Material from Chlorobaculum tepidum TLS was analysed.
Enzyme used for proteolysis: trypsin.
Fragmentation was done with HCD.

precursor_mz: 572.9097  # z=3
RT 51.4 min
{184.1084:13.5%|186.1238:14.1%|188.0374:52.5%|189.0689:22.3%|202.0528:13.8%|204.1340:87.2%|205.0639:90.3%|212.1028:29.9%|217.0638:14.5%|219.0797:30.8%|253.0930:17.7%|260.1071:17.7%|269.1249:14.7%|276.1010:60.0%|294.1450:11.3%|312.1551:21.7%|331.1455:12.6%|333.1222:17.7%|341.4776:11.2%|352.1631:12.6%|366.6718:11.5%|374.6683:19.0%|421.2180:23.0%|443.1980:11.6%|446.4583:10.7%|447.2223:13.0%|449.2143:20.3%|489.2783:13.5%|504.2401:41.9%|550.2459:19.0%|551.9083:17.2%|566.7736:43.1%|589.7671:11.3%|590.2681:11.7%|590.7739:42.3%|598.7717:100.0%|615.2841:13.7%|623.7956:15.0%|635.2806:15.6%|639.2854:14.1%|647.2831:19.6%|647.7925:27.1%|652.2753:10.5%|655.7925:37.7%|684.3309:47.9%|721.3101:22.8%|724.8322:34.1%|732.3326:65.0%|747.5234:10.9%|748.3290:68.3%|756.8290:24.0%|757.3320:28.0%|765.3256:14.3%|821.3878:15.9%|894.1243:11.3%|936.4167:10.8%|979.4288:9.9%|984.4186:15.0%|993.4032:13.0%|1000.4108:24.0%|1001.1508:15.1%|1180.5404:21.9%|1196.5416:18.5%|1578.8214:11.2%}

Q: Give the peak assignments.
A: 186.1238 is y2-18 | 204.1340 is y2 | 205.0639 is b2 | 212.1028 is b3-64 | 219.0797 is internal M[Oxidation]A | 253.0930 is internal DH | 276.1010 is b3 | 312.1551 is internal PVD | 352.1631 is internal VDH | 374.6683 is y8^2 | 443.1980 is y9^2 | 447.2223 is y5 | 449.2143 is internal PVDH | 504.2401 is y6 | 550.2459 is y11^2 | 566.7736 is y12-64^2 | 589.7671 is y12-18^2 | 590.2681 is y12-18^2 isotope | 598.7717 is y12^2 | 623.7956 is y13-64^2 | 647.2831 is y13-17^2 | 655.7925 is y13^2 | 684.3309 is y8-64 | 721.3101 is y14^2 | 724.8322 is y15-64^2 | 748.3290 is y8 | 756.8290 is y15^2 | 757.3320 is y15^2 isotope | 821.3878 is y9-64 | 936.4167 is y10-64 | 1000.4108 is y10 | 1196.5416 is y12

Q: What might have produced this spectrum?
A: {"GM[Oxidation]AMNPVDHPM[Oxidation]GGGEGK": "98%"}

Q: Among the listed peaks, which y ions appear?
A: y2, y5, y6, y8, y9, y10, y11, y12, y13, y14 and y15.

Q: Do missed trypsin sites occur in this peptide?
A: There are none.